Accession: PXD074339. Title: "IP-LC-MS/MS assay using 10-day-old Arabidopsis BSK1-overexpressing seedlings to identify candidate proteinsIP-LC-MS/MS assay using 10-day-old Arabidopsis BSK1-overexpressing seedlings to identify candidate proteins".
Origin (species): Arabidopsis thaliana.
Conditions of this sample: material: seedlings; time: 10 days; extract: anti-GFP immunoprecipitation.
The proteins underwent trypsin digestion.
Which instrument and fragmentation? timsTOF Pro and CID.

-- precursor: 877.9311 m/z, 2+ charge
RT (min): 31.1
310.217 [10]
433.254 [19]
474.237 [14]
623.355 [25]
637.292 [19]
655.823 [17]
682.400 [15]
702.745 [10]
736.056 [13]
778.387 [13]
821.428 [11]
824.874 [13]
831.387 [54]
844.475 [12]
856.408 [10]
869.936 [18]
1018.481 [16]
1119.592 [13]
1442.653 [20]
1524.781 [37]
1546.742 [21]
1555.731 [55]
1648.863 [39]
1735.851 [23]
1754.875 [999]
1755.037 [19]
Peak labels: y4+ 474.237, y7+ 831.387, y12+ 1442.653, y13+ 1555.731, b13+ 1524.781, precursor+ 1754.875
Top hit: AKLYFDSVGHYSRPD 90%
Mods: none; Calculated monoisotopic mass: 1753.8424 Da; Matched intensity: 78%; Backbone bonds with an ion: 5 of 14; Observed mass: 1753.848 Da; Peptide ends: one end was not made by the enzyme; Order not shown by the fragments: A1-K2, Y4-V8, G9-Y11, S12-R13, P14-D15